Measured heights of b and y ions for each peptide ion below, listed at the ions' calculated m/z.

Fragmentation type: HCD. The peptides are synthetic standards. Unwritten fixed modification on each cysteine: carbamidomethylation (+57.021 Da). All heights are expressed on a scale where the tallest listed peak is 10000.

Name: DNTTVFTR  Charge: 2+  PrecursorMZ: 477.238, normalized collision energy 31
175.119  1595 <y1>
230.077  4238 <b2>
261.655  149 <y4 2+>
276.167  1870 <y2>
312.179  162 <y5 2+>
331.125  821 <b3>
362.703  72 <y6 2+>
423.235  10000 <y3>
432.173  123 <b4>
522.303  9712 <y4>
623.351  9233 <y5>
724.399  6646 <y6>

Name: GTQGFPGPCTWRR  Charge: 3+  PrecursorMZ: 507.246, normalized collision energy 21
159.076  1023 <b2>
175.119  171 <y1>
287.135  284 <b3>
466.730  615 <y7 2+>
491.225  823 <b5>
515.256  8433 <y8 2+>
588.790  1405 <y9 2+>
617.301  10000 <y10 2+>
673.309  906 <b12 2+>
681.330  5449 <y11 2+>

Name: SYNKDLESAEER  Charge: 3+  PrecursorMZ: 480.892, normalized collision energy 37
175.119  4214 <y1>
251.103  1346 <b2>
252.624  115 <y4 2+>
296.140  65 <y5 2+>
304.162  6411 <y2>
304.637  221 <b5 2+>
365.146  404 <b3>
433.204  4451 <y3>
493.241  440 <b4>
504.241  3628 <y4>
538.765  282 <y9 2+>
591.273  10000 <y5>
595.786  156 <y10 2+>
608.267  2834 <b5>
720.316  2644 <y6>
721.352  1220 <b6>
833.400  2256 <y7>
850.394  114 <b7>
948.427  2937 <y8>
1076.522  182 <y9>

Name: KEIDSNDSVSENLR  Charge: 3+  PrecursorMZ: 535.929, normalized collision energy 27
175.119  297 <y1>
258.145  101 <b2>
266.148  11 <y4 2+>
287.148  20 <b5 2+>
288.203  176 <y2>
309.664  932 <y5 2+>
344.169  75 <b6 2+>
359.198  301 <y6 2+>
371.229  699 <b3>
401.682  522 <b7 2+>
402.246  1155 <y3>
402.714  39 <y7 2+>
445.199  704 <b8 2+>
460.228  21 <y8 2+>
486.256  521 <b4>
494.733  30 <b9 2+>
531.289  1389 <y4>
538.249  169 <b10 2+>
573.288  289 <b5>
618.321  10000 <y5>
687.331  389 <b6>
716.334  25 <b13 2+>
717.389  1641 <y6>
739.342  12 <y13 2+>
802.358  1199 <b7>
804.421  509 <y7>
889.390  1606 <b8>
919.448  108 <y8>
988.458  290 <b9>
1075.490  17 <b10>

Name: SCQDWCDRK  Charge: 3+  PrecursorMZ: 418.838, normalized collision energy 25
147.113  2175 <y1>
152.111  1654 <y2 2+>
248.070  2903 <b2>
303.214  1514 <y2>
382.679  5747 <y5 2+>
418.241  3960 <y3>
440.193  3171 <y6 2+>
491.155  548 <b4>
504.222  10000 <y7 2+>
578.271  2444 <y4>
584.237  7827 <y8 2+>
764.351  1697 <y5>
879.378  723 <y6>

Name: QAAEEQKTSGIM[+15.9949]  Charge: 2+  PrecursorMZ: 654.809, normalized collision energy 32
166.053  10000 <y1>
200.103  2358 <b2>
271.140  1257 <b3>
279.137  1345 <y2>
336.159  543 <y3>
400.183  318 <b4>
423.191  593 <y4>
524.238  918 <y5>
529.225  421 <b5>
555.261  91 <y10 2+>
572.286  118 <b11 2+>
652.333  2036 <y6>
657.284  303 <b6>
780.392  1411 <y7>
785.379  162 <b7>
909.435  1713 <y8>
1030.480  268 <b10>
1038.477  1050 <y9>
1109.514  1646 <y10>
1143.564  158 <b11>
1180.551  279 <y11>

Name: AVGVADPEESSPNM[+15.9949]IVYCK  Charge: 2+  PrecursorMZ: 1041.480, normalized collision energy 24
147.113  369 <y1>
171.113  564 <b2>
228.134  1989 <b3>
307.143  2369 <y2>
327.203  3164 <b4>
398.240  1976 <b5>
470.207  5425 <y3>
513.267  5259 <b6>
569.275  2260 <y4>
610.320  155 <b7>
682.359  798 <y5>
739.362  677 <b8>
785.350  5928 <y13 2+>
829.395  327 <y6>
842.863  1829 <y14 2+>
868.405  1530 <b9>
878.382  944 <y15 2+>
927.916  421 <y16 2+>
943.438  105 <y7>
955.437  1096 <b10>
956.427  2798 <y17 2+>
1005.961  177 <y18 2+>
1040.490  3694 <y8>
1042.469  1182 <b11>
1127.522  2607 <y9>
1214.554  3425 <y10>
1253.564  193 <b13>
1343.597  1324 <y11>
1400.600  255 <b14>
1472.640  538 <y12>
1513.684  630 <b15>
1569.692  10000 <y13>
1612.752  1493 <b16>
1684.719  2964 <y14>
1755.756  2362 <y15>
1775.816  414 <b17>
1935.846  101 <b18>

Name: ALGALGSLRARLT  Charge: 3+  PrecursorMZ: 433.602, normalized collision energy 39
120.066  468 <y1>
185.128  2720 <b2>
233.150  266 <y2>
242.150  2266 <b3>
308.698  65 <y5 2+>
313.187  127 <b4>
365.240  202 <y6 2+>
389.251  273 <y3>
408.756  170 <y7 2+>
426.271  82 <b5>
437.267  1125 <y8 2+>
460.288  895 <y4>
493.809  1289 <y9 2+>
529.327  1019 <y10 2+>
533.828  53 <b11 2+>
557.838  10000 <y11 2+>
614.380  591 <y12 2+>
616.389  73 <y5>
729.473  31 <y6>
816.505  61 <y7>
873.526  180 <y8>

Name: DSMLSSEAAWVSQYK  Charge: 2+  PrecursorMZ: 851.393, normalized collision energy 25
147.113  5620 <y1>
310.176  2334 <y2>
334.107  6216 <b3>
438.235  1707 <y3>
447.191  3923 <b4>
525.267  8003 <y4>
624.335  5146 <y5>
810.414  7212 <y6>
821.335  1543 <b8>
881.452  6016 <y7>
892.372  2478 <b9>
952.489  5229 <y8>
1081.531  2688 <y9>
1168.563  5146 <y10>
1255.595  10000 <y11>

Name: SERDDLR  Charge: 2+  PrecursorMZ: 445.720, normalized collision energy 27
175.119  842 <y1>
217.082  278 <b2>
288.203  9805 <y2>
337.683  592 <y5 2+>
373.183  96 <b3>
402.204  72 <y6 2+>
403.230  289 <y3>
488.210  406 <b4>
518.257  339 <y4>
603.237  10000 <b5>
716.321  430 <b6>

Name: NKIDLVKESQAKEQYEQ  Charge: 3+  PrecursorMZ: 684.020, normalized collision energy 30
147.076  4702 <y1>
243.145  10000 <b2>
276.119  1107 <y2>
342.208  3074 <b6 2+>
356.229  8027 <b3>
439.182  939 <y3>
470.777  1127 <b8 2+>
471.256  2705 <b4>
514.293  609 <b9 2+>
567.241  271 <y4>
578.322  912 <b10 2+>
584.340  2637 <b5>
613.841  1716 <b11 2+>
677.888  688 <b12 2+>
683.409  5176 <b6>
742.409  1070 <b13 2+>
790.402  881 <y13 2+>
806.439  2263 <b14 2+>
811.504  717 <b7>
824.378  1227 <y6>
847.915  3335 <y14 2+>
887.970  1863 <b15 2+>
895.416  2539 <y7>
904.457  4697 <y15 2+>
940.546  427 <b8>
952.492  2339 <b16 2+>
1023.474  534 <y8>
1027.578  294 <b9>
1110.506  1143 <y9>
1155.637  342 <b10>
1226.674  564 <b11>
1239.549  865 <y10>
1367.644  488 <y11>

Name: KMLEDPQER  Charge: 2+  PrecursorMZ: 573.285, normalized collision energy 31
175.119  927 <y1>
260.143  701 <b2>
265.140  24 <y4 2+>
304.162  74 <y2>
373.227  488 <b3>
432.220  62 <y3>
443.717  27 <y7 2+>
502.269  281 <b4>
509.237  33 <y8 2+>
529.273  10000 <y4>
617.296  1633 <b5>
644.300  1519 <y5>
773.342  2183 <y6>
842.408  72 <b7>
886.427  5952 <y7>
971.450  183 <b8>
1017.467  4597 <y8>

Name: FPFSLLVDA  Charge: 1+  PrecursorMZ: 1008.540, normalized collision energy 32
205.082  507 <y2>
245.128  10000 <b2>
304.150  635 <y3>
392.197  3479 <b3>
479.229  6650 <b4>
592.313  5078 <b5>
705.397  4250 <b6>
804.465  829 <b7>
861.472  215 <y8>
919.492  770 <b8>